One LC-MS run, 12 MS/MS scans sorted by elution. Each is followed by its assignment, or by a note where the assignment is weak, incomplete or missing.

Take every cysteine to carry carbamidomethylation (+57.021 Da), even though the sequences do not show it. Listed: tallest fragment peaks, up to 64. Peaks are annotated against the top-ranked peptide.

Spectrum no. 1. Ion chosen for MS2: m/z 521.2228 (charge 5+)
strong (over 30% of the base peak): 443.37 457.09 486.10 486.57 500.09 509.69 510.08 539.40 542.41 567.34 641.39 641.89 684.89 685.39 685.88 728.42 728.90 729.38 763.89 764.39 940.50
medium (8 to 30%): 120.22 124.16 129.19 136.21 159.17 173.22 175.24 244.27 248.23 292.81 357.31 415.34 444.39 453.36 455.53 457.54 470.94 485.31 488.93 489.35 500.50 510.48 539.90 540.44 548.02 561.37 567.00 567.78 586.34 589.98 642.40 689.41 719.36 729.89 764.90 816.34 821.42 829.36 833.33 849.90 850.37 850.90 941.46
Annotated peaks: 120.22 is immonium F, 136.21 is immonium Y, 175.24 is y1, 248.23 is b2, 443.37 is y3, 470.94 is y8++, 486.10 is y13+++, 509.69 is y14+++, 542.41 is y4, 567.34 is y16+++, 641.39 is y11++, 684.89 is y12++, 689.41 is y5, 719.36 is b7, 728.42 is y13++, 821.42 is y15++, 833.33 is b9, 850.37 is y16++, 940.50 is y8, 941.46 is y8 iso1
Match: (+43.01)-GM(+15.99)GGHGYGGAGDASSGFHGGHFVHMR
Chance of being right: 0.75
Could also be: anything else - 0.25

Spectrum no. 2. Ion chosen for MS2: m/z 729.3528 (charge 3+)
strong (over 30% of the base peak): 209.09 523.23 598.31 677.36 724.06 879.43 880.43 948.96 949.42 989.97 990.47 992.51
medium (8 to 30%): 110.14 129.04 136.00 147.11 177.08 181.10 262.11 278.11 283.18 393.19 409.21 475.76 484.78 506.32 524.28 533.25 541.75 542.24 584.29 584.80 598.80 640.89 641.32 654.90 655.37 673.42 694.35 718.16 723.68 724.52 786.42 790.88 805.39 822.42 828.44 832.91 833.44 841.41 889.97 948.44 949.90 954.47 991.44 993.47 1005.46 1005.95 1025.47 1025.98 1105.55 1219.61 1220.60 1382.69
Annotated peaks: none
Match: unknown

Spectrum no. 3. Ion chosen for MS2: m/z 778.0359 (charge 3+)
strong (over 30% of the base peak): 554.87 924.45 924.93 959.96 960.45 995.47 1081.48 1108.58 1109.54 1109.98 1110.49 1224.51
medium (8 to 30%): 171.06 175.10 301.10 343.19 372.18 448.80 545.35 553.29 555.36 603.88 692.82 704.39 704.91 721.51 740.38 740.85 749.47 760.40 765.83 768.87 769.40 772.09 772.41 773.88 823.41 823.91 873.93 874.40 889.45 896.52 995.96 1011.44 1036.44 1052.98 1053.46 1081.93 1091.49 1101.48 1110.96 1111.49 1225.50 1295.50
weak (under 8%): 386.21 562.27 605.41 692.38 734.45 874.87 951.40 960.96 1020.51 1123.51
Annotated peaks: none
Match: unidentified

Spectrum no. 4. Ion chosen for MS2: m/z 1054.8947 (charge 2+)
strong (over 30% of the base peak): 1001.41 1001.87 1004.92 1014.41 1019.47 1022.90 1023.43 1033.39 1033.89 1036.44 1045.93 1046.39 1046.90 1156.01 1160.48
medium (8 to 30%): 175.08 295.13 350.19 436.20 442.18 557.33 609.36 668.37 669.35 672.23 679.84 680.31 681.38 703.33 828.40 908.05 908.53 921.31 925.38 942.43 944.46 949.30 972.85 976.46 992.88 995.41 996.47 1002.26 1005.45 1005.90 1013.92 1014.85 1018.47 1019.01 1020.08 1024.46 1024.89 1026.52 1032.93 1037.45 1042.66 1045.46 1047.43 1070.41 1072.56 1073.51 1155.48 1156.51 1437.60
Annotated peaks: 175.08 is y1, 295.13 is b3, 436.20 is y4, 442.18 is b4, 557.33 is b5, 672.23 is b6, 828.40 is y7, 908.05 is y16++, 921.31 is a9, 925.38 is y8-NH3, 942.43 is y8, 949.30 is b9, 976.46 is y17++, 1004.92 is y18++, 1036.44 is b10, 1037.45 is b10 iso1, 1046.39 is parent-H2O++, 1073.51 is y9, 1160.48 is y10, 1437.60 is y13
Match: (+43.01)-GGHM(+15.99)DDGGYSMNFNMSSSR
Chance of being right: 0.80
Could also be: anything else - 0.20

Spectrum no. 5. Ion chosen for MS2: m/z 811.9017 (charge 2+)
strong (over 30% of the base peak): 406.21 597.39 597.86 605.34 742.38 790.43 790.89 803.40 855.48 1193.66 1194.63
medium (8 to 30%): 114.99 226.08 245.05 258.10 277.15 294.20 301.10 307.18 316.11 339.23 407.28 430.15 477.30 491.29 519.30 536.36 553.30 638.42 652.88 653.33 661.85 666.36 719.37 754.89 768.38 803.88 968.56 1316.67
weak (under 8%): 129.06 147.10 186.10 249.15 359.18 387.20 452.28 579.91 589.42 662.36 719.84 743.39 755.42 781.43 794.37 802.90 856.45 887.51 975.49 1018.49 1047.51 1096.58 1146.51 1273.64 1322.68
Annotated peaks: 114.99 is b1, 129.06 is y1-H2O, 147.10 is y1, 186.10 is b2, 301.10 is b3, 307.18 is y2, 430.15 is b4, 477.30 is y4, 597.39 is y11++, 605.34 is y6, 652.88 is y12-H2O++, 661.85 is y12++, 719.37 is y13++, 742.38 is y7, 743.39 is y7 iso1, 754.89 is y14++, 768.38 is b7, 802.90 is parent-H2O++, 803.88 is parent-NH3++, 855.48 is y8, 856.45 is y8 iso1, 968.56 is y9, 1018.49 is b9, 1047.51 is a10, 1096.58 is y10, 1146.51 is b11, 1193.66 is y11, 1194.63 is y11 iso1, 1316.67 is b13, 1322.68 is y12
Match: (+43.01)-AADEPQLLHGAGICK
Chance of being right: 0.80
Could also be: anything else - 0.20

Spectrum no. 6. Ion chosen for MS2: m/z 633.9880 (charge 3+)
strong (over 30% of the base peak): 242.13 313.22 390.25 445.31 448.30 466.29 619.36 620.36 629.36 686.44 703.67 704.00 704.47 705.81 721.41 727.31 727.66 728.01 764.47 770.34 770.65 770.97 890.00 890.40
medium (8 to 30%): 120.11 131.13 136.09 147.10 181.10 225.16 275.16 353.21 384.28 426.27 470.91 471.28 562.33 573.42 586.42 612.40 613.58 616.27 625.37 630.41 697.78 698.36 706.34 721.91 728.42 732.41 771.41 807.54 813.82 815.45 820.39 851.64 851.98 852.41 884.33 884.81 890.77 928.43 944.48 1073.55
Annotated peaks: 136.09 is immonium Y, 147.10 is y1, 181.10 is b1, 275.16 is y2, 353.21 is b3, 445.31 is y4, 448.30 is b4-H2O, 466.29 is b4, 573.42 is y5, 629.36 is b5, 630.41 is b5 iso1, 686.44 is y6, 698.36 is a6, 813.82 is b14++, 815.45 is y7, 851.64 is y15-H2O++, 944.48 is y8, 1073.55 is y9
Match: (+43.01)-HATIYPTEEELQAVQK
Chance of being right: 0.90
Modifications: carbamylation on the N-terminus
Formula: C83H130N22O29
Organism: Homo sapiens

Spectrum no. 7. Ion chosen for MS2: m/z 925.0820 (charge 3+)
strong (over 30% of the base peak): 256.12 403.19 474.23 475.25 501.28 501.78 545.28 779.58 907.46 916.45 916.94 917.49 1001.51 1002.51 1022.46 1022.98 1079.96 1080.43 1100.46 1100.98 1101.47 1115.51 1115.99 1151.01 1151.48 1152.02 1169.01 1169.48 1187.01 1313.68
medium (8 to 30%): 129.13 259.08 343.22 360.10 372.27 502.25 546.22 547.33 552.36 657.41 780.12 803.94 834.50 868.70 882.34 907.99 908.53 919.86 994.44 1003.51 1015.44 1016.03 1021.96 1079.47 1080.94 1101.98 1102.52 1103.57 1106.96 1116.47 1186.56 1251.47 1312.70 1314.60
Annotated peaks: 256.12 is b2-H2O, 343.22 is y3, 403.19 is b3, 474.23 is b4, 475.25 is b4 iso1, 501.28 is y9++, 545.28 is b5, 546.22 is b5 iso1, 547.33 is y5, 780.12 is b16++, 907.99 is y16++, 1001.51 is y9, 1022.46 is y20++, 1079.96 is y21++, 1151.01 is y23++, 1312.70 is y12
Match: (+43.01)-TEEAAADGGGGMQNEPLTPGYHGFPAR
Chance of being right: 0.40
Could also be: anything else - 0.60

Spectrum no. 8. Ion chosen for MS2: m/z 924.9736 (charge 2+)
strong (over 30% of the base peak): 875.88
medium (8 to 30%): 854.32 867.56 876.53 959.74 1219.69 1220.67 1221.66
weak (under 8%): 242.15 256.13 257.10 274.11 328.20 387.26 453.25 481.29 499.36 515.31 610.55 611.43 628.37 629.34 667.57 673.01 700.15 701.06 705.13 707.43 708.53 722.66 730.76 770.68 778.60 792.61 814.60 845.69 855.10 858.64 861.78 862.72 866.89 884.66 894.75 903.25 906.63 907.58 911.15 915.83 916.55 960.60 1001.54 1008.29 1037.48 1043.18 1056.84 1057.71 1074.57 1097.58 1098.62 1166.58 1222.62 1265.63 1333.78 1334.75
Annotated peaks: 499.36 is y4-NH3, 792.61 is y6, 814.60 is b6, 907.58 is y7, 1220.67 is b9, 1221.66 is b9 iso1, 1333.78 is b10, 1334.75 is b10 iso1
Match: (+43.01)-EDEQRLKDYIQQLK
Chance of being right: 0.30
Could also be: anything else - 0.70

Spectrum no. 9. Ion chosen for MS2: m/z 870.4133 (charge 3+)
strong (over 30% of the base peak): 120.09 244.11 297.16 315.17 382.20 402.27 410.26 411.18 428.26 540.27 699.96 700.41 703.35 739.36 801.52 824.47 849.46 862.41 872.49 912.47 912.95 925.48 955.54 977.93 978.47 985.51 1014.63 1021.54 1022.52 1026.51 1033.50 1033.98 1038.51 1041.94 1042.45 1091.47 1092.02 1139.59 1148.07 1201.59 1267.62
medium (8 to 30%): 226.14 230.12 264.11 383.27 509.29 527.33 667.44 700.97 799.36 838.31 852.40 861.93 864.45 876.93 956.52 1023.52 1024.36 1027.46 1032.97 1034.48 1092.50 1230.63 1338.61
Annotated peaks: 226.14 is b2-H2O, 244.11 is b2, 297.16 is b3-H2O, 315.17 is b3, 410.26 is b4-H2O, 428.26 is b4, 509.29 is b5-H2O, 527.33 is b5, 824.47 is y7, 864.45 is parent-H2O+++, 876.93 is y16++, 912.47 is y17++, 955.54 is y8, 956.52 is y8 iso1, 977.93 is y18++, 1026.51 is y9, 1027.46 is y9 iso1, 1032.97 is y19-H2O++, 1041.94 is y19++, 1091.47 is y20++, 1139.59 is y10, 1148.07 is y21++, 1267.62 is y11, 1338.61 is y12
Match: ENALVQMADGNQAQLAMSH(+15.99)LNGH(+15.99)K
Chance of being right: 0.25
Could also be: ENALVQMADGNQAQLAM(+15.99)SHLNGH(+15.99)K - 0.25; ENALVQMADGNQAQLAM(+15.99)SH(+15.99)LNGHK - 0.20; anything else - 0.30
Too few site-determining ions to place the modification firmly.

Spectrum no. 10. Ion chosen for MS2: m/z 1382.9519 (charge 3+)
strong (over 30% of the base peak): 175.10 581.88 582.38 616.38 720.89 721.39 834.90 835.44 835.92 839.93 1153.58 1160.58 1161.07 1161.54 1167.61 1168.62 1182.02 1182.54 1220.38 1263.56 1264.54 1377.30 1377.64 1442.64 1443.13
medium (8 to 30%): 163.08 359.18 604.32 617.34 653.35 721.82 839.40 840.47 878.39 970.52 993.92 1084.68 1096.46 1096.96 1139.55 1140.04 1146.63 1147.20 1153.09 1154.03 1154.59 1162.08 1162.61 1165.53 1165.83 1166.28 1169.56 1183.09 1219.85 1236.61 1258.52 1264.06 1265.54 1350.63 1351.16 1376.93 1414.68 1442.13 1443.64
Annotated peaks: 175.10 is y1, 359.18 is b4, 581.88 is y8++, 616.38 is y4, 617.34 is y4 iso1, 653.35 is b6, 720.89 is y10++, 834.90 is y12++, 839.40 is y20+++, 878.39 is b9-H2O, 1096.46 is y17++, 1139.55 is b31+++, 1153.09 is y18++, 1165.53 is y30+++, 1182.54 is b23++, 1219.85 is y31+++, 1258.52 is y20++, 1263.56 is b12, 1376.93 is parent-H2O+++, 1442.64 is y24++
Match: SAAEMYGSVTEHPSPSPLLSSSFDLDYDFQRDYYDR picked at isotope +1
Chance of being right: 0.75
Could also be: SAAEMYGSVTEHPSPSPLLSSSFDLDYDFQ(+0.98)RDYYDR - 0.10; anything else - 0.15
The extra dalton could be deamidation or an isotope peak.
Organism: Homo sapiens

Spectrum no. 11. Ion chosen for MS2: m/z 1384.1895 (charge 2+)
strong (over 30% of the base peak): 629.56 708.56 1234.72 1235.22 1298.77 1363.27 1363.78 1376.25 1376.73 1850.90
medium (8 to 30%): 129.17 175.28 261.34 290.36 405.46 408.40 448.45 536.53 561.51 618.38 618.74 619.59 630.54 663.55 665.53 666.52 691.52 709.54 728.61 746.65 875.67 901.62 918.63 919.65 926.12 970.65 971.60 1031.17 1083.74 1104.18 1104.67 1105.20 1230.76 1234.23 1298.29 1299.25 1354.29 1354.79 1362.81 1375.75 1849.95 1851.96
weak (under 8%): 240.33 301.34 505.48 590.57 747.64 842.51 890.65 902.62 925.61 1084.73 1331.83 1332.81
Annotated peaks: 175.28 is y1, 290.36 is y2, 301.34 is b2, 561.51 is b4, 629.56 is y5, 630.54 is y5 iso1, 691.52 is b5-NH3, 708.56 is b5, 709.54 is b5 iso1, 728.61 is y6, 842.51 is y7, 890.65 is a7, 901.62 is b7-NH3, 902.62 is b7-NH3 iso1, 918.63 is b7, 919.65 is b7 iso1, 925.61 is y15++, 970.65 is y8, 971.60 is y8 iso1, 1083.74 is y9, 1084.73 is y9 iso1, 1104.18 is y18++, 1230.76 is y10, 1234.23 is y20++, 1298.29 is y21++, 1331.83 is y11, 1332.81 is y11 iso1, 1849.95 is y15, 1850.90 is y15 iso1
Match: (+43.01)-EKPYFPIPEEYTFIQNVPLEDR
Chance of being right: 0.85
Could also be: anything else - 0.15
Modifications: carbamylation on the N-terminus
Formula: C129H187N29O39
Organism: Homo sapiens

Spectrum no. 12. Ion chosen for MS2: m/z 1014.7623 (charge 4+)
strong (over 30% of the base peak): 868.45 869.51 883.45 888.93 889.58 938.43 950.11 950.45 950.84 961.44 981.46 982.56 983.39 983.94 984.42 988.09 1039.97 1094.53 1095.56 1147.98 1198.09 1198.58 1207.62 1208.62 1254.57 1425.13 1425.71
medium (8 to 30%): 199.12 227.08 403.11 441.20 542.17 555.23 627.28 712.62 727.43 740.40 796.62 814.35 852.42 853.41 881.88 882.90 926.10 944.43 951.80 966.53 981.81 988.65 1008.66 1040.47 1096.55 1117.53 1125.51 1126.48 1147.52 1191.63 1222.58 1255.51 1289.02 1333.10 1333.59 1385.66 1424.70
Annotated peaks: 199.12 is a2, 227.08 is b2, 796.62 is b7, 852.42 is y6, 950.45 is y25+++, 966.53 is b9, 983.39 is y16++, 988.09 is y26+++, 1039.97 is y17++, 1094.53 is b10 or b21++, 1125.51 is y8, 1126.48 is y8 iso1, 1147.98 is y19++, 1198.58 is y20++, 1207.62 is b11, 1208.62 is b11 iso1, 1254.57 is y9, 1255.51 is y9 iso1, 1333.10 is y23++, 1424.70 is y11, 1425.13 is y25++
Match: IIPTLEEGLQLPSPTATSQ(+0.98)LPLESDAVECLNYQHYK
Chance of being right: 0.30
Could also be: IIPTLEEGLQLPSPTATSQLPLESDAVECLN(+0.98)YQHYK - 0.15; IIPTLEEGLQLPSPTATSQLPLESDAVECLNYQHYK picked at isotope +1 - 0.15; IIPTLEEGLQLPSPTATSQLPLESDAVECLNYQ(+0.98)HYK - 0.05; anything else - 0.35

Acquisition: Organism: Homo sapiens. Proteins were cut into peptides with trypsin. Fragmentation: HCD; instrument: Orbitrap Fusion Lumos. Fragment m/z values are accurate only to about 0.5.